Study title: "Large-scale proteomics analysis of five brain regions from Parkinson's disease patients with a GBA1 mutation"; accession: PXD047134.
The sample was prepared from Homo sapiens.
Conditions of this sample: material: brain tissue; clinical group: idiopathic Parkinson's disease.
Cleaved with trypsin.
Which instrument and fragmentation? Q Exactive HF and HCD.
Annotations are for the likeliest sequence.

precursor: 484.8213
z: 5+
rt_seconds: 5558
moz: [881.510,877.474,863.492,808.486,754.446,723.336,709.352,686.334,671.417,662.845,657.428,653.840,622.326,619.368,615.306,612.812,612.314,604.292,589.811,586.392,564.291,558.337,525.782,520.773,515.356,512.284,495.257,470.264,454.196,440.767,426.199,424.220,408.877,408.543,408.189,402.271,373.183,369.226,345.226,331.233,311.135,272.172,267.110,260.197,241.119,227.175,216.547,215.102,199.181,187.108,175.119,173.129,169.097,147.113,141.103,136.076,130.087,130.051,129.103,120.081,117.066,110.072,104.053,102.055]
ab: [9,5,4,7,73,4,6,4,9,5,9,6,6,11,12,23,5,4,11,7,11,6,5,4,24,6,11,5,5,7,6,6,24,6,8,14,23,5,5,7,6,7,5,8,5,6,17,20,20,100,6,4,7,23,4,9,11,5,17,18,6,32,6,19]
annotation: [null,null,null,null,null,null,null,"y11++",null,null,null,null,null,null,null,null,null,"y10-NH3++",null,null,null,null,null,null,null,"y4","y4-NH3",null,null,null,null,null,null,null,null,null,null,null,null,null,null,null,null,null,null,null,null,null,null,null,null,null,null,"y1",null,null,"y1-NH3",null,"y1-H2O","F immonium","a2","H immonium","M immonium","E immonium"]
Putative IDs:
  GSEHSLDGEHFAMEMHIVHEK (prob. 60%)
Neutral mass: 2419.070 Da